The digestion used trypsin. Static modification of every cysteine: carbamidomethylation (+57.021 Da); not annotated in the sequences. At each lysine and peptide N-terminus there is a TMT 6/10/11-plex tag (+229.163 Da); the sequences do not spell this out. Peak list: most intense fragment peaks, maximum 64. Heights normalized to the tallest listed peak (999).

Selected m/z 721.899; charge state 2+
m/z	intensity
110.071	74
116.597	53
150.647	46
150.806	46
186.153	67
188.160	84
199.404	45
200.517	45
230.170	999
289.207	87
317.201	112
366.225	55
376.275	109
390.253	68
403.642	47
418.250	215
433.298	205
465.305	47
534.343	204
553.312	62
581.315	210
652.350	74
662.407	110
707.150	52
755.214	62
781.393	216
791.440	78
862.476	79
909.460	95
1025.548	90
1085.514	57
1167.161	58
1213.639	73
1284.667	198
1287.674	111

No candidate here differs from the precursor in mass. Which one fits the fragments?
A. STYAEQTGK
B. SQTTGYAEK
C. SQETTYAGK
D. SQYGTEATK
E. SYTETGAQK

A; STYAEQTGK. The b and y ions that match come to 13 for A, 2 for B, 3 for C, 2 for D and 4 for E.

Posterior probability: 99%
Ions assigned: intact tag at 230.170, b5 at 781.393, b2 at 418.250, b3 at 581.315, y2 at 433.298, y3 at 534.343, b1 at 317.201, y4 at 662.407, y1 at 376.275, b6 at 909.460, y7 at 1025.548, a1 at 289.207, y6 at 862.476, y5 at 791.440, b4 at 652.350, a2 at 390.253, a3 at 553.312